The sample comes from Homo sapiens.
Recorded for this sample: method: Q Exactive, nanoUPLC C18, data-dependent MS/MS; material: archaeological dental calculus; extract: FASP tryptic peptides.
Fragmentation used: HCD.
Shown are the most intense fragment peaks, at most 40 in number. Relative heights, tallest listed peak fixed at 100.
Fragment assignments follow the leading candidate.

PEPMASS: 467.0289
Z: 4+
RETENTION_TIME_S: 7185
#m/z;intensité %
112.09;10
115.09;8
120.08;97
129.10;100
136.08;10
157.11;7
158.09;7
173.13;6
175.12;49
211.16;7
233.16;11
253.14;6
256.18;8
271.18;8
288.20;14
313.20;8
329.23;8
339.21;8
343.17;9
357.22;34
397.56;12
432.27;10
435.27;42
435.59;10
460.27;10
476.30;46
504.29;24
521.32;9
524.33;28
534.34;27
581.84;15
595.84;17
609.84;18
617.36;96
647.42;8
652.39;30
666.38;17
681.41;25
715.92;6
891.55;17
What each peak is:
y1 +R	175.12
y2 +I	288.20
y3 +F	435.27
y4 +V	534.34
y5 +L	647.42
y7 +PF	891.55
y8++ +R	524.33
y9++ +N[Deamidated]	581.84
y10++ +A	617.36
y11++ +K	681.41
b2 +RV	256.18
b3 +T	357.22
b4 +F	504.29
b10++	609.84
b11++ +L	666.38
b12++ +V	715.92
y1-H2O	157.11
y1-NH3	158.09
y2-NH3	271.18
b2-NH3++	120.08
b3-H2O	339.21
a3	329.23
a4	476.30
AN[Deamidated]R internal	343.17
immonium R-NH3	112.09
Proposed peptide: RVTFKAN[Deamidated]RPFLVFIR
Confidence: 99%
Calculated monoisotopic mass: 1864.0836 Da | Matched intensity: 71% | Backbone bonds with an ion: 12 of 14 | Residues the ladder does not order: R1-V2, P9-F10